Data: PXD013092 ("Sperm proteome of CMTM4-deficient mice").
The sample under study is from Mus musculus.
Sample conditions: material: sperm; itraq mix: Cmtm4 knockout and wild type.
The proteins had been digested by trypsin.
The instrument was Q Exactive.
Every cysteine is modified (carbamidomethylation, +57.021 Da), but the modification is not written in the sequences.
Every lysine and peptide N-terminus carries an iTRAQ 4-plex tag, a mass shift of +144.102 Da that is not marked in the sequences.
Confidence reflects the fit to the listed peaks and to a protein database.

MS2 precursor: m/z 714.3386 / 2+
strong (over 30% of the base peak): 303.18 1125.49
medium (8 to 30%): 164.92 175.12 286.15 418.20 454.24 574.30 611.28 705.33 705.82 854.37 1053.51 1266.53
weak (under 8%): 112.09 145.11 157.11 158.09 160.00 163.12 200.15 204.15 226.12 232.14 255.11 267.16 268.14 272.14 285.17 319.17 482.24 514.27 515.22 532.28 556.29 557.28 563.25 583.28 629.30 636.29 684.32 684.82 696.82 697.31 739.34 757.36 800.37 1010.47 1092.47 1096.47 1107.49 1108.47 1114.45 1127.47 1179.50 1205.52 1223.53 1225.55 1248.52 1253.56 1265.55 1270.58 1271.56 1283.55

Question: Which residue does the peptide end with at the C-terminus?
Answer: Arginine (R).

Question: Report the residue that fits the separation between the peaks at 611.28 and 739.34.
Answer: gap=128.06; residue=glutamine (Q); residue mass=128.06

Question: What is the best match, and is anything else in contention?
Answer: SSYEQDRDQR
How sure: 90%
Could also be: none in contention

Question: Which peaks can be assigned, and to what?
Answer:
112.09	imm R-NH3
145.11	cleaved tag
157.11	y1-H2O
158.09	y1-NH3
175.12	y1
204.15	a1
232.14	b1
272.14	int(DR)
285.17	y2-H2O
286.15	y2-NH3
303.18	y2
319.17	b2
418.20	y3
454.24	a3
482.24	b3
515.22	int(QDRD)
556.29	y4-H2O
557.28	y4-NH3
563.25	b8(2+)
574.30	y4
583.28	a4
611.28	b4
705.33	prec-H2O(2+)
705.82	prec-NH3(2+)
739.34	b5
800.37	y6-NH3
854.37	b6
1010.47	b7
1092.47	y8-NH3
1107.49	b8-H2O
1108.47	b8-NH3
1125.49	b8
1179.50	y9-NH3
1253.56	b9

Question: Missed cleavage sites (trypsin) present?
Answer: Yes: after R7 (1 in all).

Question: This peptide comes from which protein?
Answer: Stabilizer of axonemal microtubules 4 (Saxo4, Q148A4), residues 331 to 340.

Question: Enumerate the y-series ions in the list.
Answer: y1, y2, y3 and y4.

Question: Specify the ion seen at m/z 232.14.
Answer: For m/z 232.14, the assignment is b1: the first residue (S), charge 1+.